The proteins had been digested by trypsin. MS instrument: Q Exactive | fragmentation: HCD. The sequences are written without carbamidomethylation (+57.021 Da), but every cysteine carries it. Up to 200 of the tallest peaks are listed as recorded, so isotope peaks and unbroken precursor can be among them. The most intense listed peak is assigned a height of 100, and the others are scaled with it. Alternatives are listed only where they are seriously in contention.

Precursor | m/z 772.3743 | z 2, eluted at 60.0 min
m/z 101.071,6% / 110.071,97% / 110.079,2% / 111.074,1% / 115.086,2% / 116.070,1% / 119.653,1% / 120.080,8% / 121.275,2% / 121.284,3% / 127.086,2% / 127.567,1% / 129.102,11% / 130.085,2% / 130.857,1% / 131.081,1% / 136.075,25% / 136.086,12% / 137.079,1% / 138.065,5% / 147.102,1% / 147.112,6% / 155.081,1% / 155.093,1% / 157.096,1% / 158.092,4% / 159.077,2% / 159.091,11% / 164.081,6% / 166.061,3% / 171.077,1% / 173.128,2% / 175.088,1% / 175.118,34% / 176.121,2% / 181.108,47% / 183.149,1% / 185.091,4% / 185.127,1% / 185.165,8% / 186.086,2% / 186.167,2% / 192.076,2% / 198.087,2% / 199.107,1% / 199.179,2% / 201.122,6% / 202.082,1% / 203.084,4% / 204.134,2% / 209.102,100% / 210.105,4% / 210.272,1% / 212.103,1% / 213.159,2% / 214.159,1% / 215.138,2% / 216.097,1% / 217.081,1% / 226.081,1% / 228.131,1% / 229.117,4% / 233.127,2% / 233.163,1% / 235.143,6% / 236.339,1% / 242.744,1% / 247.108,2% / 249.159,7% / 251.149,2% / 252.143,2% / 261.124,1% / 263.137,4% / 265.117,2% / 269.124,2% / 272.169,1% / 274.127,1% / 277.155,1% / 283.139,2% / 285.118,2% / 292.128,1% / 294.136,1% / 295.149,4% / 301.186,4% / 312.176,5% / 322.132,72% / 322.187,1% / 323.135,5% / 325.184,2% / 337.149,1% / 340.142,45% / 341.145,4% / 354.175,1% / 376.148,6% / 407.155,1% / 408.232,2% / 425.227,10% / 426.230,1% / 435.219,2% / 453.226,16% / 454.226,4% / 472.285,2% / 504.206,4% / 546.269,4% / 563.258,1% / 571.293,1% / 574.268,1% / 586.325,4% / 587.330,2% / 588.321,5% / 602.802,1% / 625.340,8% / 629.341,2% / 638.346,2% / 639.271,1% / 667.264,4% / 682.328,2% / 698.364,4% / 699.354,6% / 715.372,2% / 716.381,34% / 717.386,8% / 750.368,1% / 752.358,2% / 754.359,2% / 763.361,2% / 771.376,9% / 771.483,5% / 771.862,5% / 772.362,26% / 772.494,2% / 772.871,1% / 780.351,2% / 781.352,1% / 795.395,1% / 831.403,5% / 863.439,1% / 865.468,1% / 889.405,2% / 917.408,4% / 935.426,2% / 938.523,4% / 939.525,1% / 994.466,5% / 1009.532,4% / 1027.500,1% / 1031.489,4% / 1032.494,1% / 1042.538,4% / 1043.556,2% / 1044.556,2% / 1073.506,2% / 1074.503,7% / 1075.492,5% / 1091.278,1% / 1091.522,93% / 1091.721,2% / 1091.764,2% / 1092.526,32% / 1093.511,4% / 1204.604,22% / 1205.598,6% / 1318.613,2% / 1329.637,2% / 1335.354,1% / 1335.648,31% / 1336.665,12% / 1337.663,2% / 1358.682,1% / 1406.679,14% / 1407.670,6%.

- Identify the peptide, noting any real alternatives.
    HAMLPYDQYLHR [99%]

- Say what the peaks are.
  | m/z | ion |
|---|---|
| 101.071 | immonium Q |
| 110.071 | immonium H |
| 111.074 | immonium H M+1 |
| 136.075 | immonium Y |
| 137.079 | immonium Y M+1 |
| 158.092 | y(1)-NH3 |
| 175.088 | AM-CO internal |
| 175.118 | y(1) |
| 176.121 | y(1) M+1 |
| 181.108 | a(2) |
| 203.084 | AM internal |
| 209.102 | b(2) |
| 210.105 | b(2) M+1 |
| 233.127 | PY-CO internal |
| 249.159 | YL-CO internal |
| 251.149 | LH internal |
| 261.124 | PY internal |
| 277.155 | YL internal |
| 292.128 | QY internal |
| 295.149 | y(2)-NH3 |
| 312.176 | y(2) |
| 322.132 | b(3)-H2O |
| 323.135 | b(3)-H2O M+1 |
| 340.142 | b(3) |
| 341.145 | b(3) M+1 |
| 376.148 | PYD internal |
| 407.155 | YDQ internal |
| 408.232 | y(3)-NH3 |
| 435.219 | b(4)-H2O |
| 453.226 | b(4) |
| 454.226 | b(4) M+1 |
| 504.206 | PYDQ internal |
| 546.269 | y(8)^2+ |
| 571.293 | y(4)-NH3 |
| 588.321 | y(4) |
| 602.802 | y(9)^2+ |
| 699.354 | y(5)-NH3 |
| 716.381 | y(5) |
| 717.386 | y(5) M+1 |
| 780.351 | PYDQYL internal |
| 781.352 | PYDQYL internal M+1 |
| 831.403 | y(6) |
| 994.466 | y(7) |
| 1073.506 | y(8)-H2O |
| 1074.503 | y(8)-NH3 |
| 1091.522 | y(8) |
| 1092.526 | y(8) M+1 |
| 1204.604 | y(9) |
| 1205.598 | y(9) M+1 |
| 1318.613 | y(10)-NH3 |
| 1335.648 | y(10) |
| 1406.679 | y(11) |
| 1407.670 | y(11) M+1 |